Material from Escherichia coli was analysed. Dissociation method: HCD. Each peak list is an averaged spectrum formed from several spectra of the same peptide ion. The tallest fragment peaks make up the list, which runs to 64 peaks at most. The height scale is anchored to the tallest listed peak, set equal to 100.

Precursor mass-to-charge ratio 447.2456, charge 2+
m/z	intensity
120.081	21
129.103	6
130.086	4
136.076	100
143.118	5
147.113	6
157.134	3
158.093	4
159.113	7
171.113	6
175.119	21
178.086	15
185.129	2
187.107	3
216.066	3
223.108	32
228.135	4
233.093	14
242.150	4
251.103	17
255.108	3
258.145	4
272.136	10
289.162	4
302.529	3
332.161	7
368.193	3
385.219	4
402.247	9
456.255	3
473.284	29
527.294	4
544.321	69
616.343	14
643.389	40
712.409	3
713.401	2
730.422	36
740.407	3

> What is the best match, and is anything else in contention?
YSVAALNR 0.99

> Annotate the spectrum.
136.076 -> imm(Y) | 143.118 -> int(VA-CO) | 157.134 -> int(AL-CO) | 158.093 -> y1-NH3+ | 159.113 -> int(SV-CO) | 171.113 -> int(VA) | 175.119 -> y1+ | 185.129 -> int(AL) | 187.107 -> int(SV) | 223.108 -> a2+ | 228.135 -> int(LN) | 233.093 -> b2-H2O+ | 242.150 -> int(VAA) | 251.103 -> b2+ | 258.145 -> int(SVA) | 272.136 -> y2-NH3+ | 289.162 -> y2+ | 332.161 -> b3-H2O+ | 385.219 -> y3-NH3+ | 402.247 -> y3+ | 456.255 -> y4-NH3+ | 473.284 -> y4+ | 527.294 -> y5-NH3+ | 544.321 -> y5+ | 643.389 -> y6+ | 712.409 -> y7-H2O+ | 713.401 -> y7-NH3+ | 730.422 -> y7+

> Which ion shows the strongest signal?
The identity of the m/z 136.076 peak is imm(Y): the immonium ion of tyrosine.